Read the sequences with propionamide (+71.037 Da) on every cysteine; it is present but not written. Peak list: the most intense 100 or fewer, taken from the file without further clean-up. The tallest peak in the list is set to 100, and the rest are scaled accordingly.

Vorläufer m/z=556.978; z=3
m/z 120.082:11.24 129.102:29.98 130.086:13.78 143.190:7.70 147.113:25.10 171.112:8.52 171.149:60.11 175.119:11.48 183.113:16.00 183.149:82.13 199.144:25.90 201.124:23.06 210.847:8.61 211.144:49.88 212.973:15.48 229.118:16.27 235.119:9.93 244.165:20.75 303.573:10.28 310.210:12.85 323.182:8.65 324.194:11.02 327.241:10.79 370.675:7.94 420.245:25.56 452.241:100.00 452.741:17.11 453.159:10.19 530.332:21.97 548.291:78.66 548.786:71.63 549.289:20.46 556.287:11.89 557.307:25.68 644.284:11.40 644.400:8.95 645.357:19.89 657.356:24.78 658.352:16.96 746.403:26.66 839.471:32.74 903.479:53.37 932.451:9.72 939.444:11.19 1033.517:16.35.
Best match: VVPLVQTGETDANVVK (confidence 0.90)
Molecular formula: C73H125N19O25
Monoisotopic mass: 1667.9094 Da
Explained intensity: 24%
Backbone bonds with an ion: 6 of 15
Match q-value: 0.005
Protein match: Corrinoid adenosyltransferase MMAB (MMAB, Q58D49)
Protein positions: 190-205
Protein's organism: Bos taurus
Measured neutral mass: 1667.912 Da
Residues the ladder does not order: P3-Q6, T7-E9, A12-V15
Interpreted peaks: y1-H2O (129.10), y1-NH3 (130.09), y1 (147.11), a2 (171.15), b2 (199.14), int VPL (310.21), y6++ (323.18), y3-H2O (327.24), y5 (530.33), y6 (645.36), y7 (746.40), y10 (1033.52)

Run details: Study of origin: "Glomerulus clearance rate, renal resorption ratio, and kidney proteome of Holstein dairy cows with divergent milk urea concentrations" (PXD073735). Sample: Bos taurus. Recorded for this sample: strain: German Holstein; material: kidney cortex and medulla; medium: total mixed ration, 15% crude protein. The digesting enzyme was trypsin. Data acquired on Q Exactive HF.